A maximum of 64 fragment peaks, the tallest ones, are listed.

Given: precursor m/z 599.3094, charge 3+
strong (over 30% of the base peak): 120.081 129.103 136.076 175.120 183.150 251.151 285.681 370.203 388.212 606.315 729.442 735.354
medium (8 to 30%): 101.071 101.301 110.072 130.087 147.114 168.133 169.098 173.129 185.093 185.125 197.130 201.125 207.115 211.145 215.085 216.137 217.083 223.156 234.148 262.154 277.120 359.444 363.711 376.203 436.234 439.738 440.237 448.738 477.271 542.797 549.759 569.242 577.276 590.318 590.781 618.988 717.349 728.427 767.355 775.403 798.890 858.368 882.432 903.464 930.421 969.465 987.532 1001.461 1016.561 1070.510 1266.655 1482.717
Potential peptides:
  HLHPIQTSFQ(deam)EATASK (confidence 99%)
Calculated monoisotopic mass: 1794.8901 Da
Precursor mass error: +9.1 ppm
Bonds covered: 10 of 15
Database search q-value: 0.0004
Protein: Nuclear pore membrane glycoprotein 210 (NUP210, Q8TEM1)
Residues: 1561-1576
Species: Homo sapiens
Measured neutral mass: 1794.906 Da
Order taken from the database: H1-L2, P4-Q6, A12-A14
Interpreted peaks: immonium Q = 101.071, immonium H = 110.072, immonium F = 120.081, y1-H2O = 129.103, y1-NH3 = 130.087, y1 = 147.114, y2-H2O = 216.137, a2 = 223.156, y2 = 234.148, b2 = 251.151, b6++ = 363.711, b3-H2O = 370.203, b3 = 388.212, b8-H2O++ = 448.738, y5 = 477.271, y11-H2O++ = 590.781, y6 = 606.315, y7-H2O = 717.349, y7 = 735.354, y8 = 882.432, y9 = 969.465, y10 = 1070.510

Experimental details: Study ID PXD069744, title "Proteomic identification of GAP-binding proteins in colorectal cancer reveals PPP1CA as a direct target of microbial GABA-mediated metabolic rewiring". In terms of species, the sample is from Homo sapiens. The sample: strain: RKO; material: cell lysate; health: colorectal cancer; treatment: glyceraldehyde 3-phosphate. Protein digestion was performed with trypsin. How were the spectra acquired? On Orbitrap Fusion Lumos, using HCD.